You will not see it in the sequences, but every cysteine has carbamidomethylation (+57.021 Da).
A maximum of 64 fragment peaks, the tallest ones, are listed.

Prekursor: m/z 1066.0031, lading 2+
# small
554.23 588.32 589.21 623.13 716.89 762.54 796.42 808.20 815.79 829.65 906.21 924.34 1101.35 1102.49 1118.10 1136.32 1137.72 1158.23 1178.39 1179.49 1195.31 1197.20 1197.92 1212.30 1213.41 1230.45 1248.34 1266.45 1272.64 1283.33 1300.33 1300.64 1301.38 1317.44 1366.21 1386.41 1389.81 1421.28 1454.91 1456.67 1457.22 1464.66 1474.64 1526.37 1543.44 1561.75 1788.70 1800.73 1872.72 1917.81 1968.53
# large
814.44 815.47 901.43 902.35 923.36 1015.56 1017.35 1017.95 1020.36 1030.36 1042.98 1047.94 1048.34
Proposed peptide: NNNNNSSNGNSISPEGSIALK
Probability: 90%
Lower-ranked matches: none found
Modified residues: none; Monoisotopic mass: 2129.9938 Da; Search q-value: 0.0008; Source protein: Autophagy-related protein 11 (ATG11, Q12527); Protein positions: 601-621; Order not fixed by the main ion series: N4-N8, G9-N10, S11-I12, P14-E15, G16-I18, A19-K21
Marked peaks:
554.23,b5-NH3
588.32,y6
796.42,y8-H2O
814.44,y8
815.47,y8 M+1
901.43,y9
902.35,y9 M+1
1030.36,b10
1230.45,b12
1272.64,y13
1317.44,b13
1456.67,y15-NH3
1788.70,y18
1800.73,b18

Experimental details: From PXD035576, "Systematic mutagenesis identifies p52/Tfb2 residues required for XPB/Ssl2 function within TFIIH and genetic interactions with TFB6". The material is from Saccharomyces cerevisiae. The sample: material: Rad3-protein A immunoprecipitate (TFIIH) from whole-cell extract; medium: CSM minus leucine; extract: IgG pull-down, TEV elution, trypsin digest. The protease used was trypsin. Note that the instrument was Orbitrap Eclipse. MS2 resolution: low (0.5 m/z tolerance).